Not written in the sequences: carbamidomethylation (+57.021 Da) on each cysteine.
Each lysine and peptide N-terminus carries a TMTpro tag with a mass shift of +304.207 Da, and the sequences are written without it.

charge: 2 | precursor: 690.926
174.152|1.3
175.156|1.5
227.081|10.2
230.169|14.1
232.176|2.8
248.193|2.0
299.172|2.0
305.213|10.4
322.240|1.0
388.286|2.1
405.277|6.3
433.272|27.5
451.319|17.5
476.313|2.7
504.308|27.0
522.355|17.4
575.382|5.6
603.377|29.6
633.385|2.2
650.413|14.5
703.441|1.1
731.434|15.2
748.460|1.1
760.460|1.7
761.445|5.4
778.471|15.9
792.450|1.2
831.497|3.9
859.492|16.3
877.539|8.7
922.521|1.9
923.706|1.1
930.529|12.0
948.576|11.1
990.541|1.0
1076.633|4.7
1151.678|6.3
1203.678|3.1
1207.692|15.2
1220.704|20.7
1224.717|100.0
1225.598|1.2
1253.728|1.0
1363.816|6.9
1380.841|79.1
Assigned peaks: 451.319 y1+ +K; 522.355 y2+ +A; 650.413 y3+ +Q; 778.471 y4+ +Q; 877.539 y5+ +V; 948.576 y6+ +A; 433.272 b1+ +Q; 504.308 b2+ +A; 603.377 b3+ +V; 731.434 b4+ +Q; 859.492 b5+ +Q; 930.529 b6+ +A; 633.385 y3-NH3+; 760.460 y4-H2O+; 761.445 y4-NH3+; 405.277 a1+; 476.313 a2+; 575.382 a3+; 703.441 a4+; 831.497 a5+; 1380.841 parent+; 299.172 int AVQ; 305.213 intact tag
Candidate: QAVQQAK
Match confidence: 99%
Elemental formula: C48[13C]14H107N13[15N]4O17
Cleavages seen: 6 of 6
Observed mass: 1379.837 Da
Order not fixed by the main ion series: none

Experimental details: Enzyme: trypsin. Mass spectrometer: Orbitrap Exploris 480. Where isotope peaks gave a fragment's charge, it was converted to its singly charged m/z.